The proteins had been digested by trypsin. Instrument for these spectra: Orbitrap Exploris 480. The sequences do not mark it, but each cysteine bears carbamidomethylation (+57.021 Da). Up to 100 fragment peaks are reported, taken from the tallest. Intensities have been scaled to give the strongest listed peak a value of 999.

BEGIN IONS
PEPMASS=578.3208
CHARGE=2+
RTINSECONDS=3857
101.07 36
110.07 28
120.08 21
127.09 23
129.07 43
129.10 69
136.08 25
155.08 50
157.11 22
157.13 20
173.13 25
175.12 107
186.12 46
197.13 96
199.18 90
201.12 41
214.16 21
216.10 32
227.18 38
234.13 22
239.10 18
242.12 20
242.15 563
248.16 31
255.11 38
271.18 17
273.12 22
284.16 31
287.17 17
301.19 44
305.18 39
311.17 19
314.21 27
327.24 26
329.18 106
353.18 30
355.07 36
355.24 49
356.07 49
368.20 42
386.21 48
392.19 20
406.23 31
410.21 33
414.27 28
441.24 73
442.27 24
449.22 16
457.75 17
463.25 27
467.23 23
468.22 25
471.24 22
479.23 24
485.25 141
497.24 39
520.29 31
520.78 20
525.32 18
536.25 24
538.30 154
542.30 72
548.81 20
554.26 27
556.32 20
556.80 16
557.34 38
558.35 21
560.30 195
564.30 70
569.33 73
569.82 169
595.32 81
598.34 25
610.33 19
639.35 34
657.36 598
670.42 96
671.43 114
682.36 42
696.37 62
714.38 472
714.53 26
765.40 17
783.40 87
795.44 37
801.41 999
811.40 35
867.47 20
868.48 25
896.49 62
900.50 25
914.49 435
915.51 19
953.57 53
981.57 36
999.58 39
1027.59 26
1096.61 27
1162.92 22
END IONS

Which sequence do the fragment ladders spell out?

From precursor m/z 578.3208 and charge 2+, the neutral mass comes to 1154.627 Da.

With water plus a proton (19.018) as the starting point, the y ladder from the C-terminus reads:
y2 248.16: +229.14 = maybe K + T; order not shown
y3 305.18: +57.02 = G
y4 406.23: +101.05 = T
y5 463.25: +57.02 = G
y6 560.30: +97.05 = P
y7 657.36: +97.06 = P
y8 714.38: +57.02 = G
y9 801.41: +87.03 = S
y10 914.49: +113.08 = L/I
y11 1027.59: +113.10 = L/I
What remains between the final y ion and the whole peptide (MH+)? 128.04 = maybe Q, or A + G; order not shown

b series (read from the N-terminus; start 1.007, a proton):
b(n) 129.07: +128.06 = maybe Q, or A + G; order not shown
b(n) 242.15: +113.08 = L/I
b(n) 355.24: +113.09 = L/I
b(n) 442.27: +87.03 = S

That gives <gap 128.06>LLSGPPGTG<gap 229.14>; these steps do not settle the rest. L = Leu or Ile.

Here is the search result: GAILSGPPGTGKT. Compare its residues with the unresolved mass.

- GA: calculated 128.059, observed 128.06
- KT: calculated 229.143, observed 229.14
The peptide's calculated mass is 1154.630 Da.

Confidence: 99%
Peaks accounted for:
248.16: y2 +KT
305.18: y3 +G
406.23: y4 +T
463.25: y5 +G
560.30: y6 +P
657.36: y7 +P
329.18: y7^2
714.38: y8 +G
801.41: y9 +S
914.49: y10 +L
457.75: y10^2
1027.59: y11 +I
129.07: b2 +GA
242.15: b3 +I
355.24: b4 +L
442.27: b5 +S
287.17: y3-H2O
542.30: y6-H2O
639.35: y7-H2O
696.37: y8-H2O
783.40: y9-H2O
896.49: y10-H2O
101.07: a2
214.16: a3
327.24: a4
414.27: a5
127.09: int. GP-CO
155.08: int. GP
173.13: int. LS-CO
186.12: int. GK
199.18: int. IL-CO
201.12: int. LS
216.10: int. GTG
227.18: int. IL
314.21: int. ILS
353.18: int. PPGT
410.21: int. PPGTG
538.30: int. PPGTGK